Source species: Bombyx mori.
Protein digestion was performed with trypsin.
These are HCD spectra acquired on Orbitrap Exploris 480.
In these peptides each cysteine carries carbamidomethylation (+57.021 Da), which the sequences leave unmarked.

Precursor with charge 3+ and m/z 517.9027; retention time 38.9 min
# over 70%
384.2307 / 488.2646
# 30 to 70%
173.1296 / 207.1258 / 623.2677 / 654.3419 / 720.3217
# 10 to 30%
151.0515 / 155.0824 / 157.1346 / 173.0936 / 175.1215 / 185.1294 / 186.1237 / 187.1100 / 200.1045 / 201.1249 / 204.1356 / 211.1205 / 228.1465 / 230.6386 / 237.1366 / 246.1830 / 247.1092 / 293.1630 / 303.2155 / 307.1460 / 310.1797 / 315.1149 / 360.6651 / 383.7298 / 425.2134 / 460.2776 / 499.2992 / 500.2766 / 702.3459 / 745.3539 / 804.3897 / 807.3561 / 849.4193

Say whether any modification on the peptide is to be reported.
No reportable modification.

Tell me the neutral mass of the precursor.
Multiplying (m/z − 1.00728) by 3 gives a neutral mass of 1550.686 Da.

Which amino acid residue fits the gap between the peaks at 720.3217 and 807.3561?
The gap amounts to 87.0344; the matching residue is serine (S) at residue mass 87.0320.

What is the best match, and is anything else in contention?
ARPYPCSPGCVCK
Confidence: 0.99

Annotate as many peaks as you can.
307.1460 is y2 | 623.2677 is y5 | 720.3217 is y6 | 360.6651 is y6²⁺ | 807.3561 is y7 | 228.1465 is b2 | 488.2646 is b4 | 293.1630 is b5²⁺ | 745.3539 is b6 | 211.1205 is b2-NH3 | 315.1149 is PGC internal

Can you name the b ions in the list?
b2, b4, b5 and b6.

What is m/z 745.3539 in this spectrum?
Peak m/z 745.3539 -> b6: the first 6 residues (ARPYPC), charge 1+.

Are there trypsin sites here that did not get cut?
Count: 0.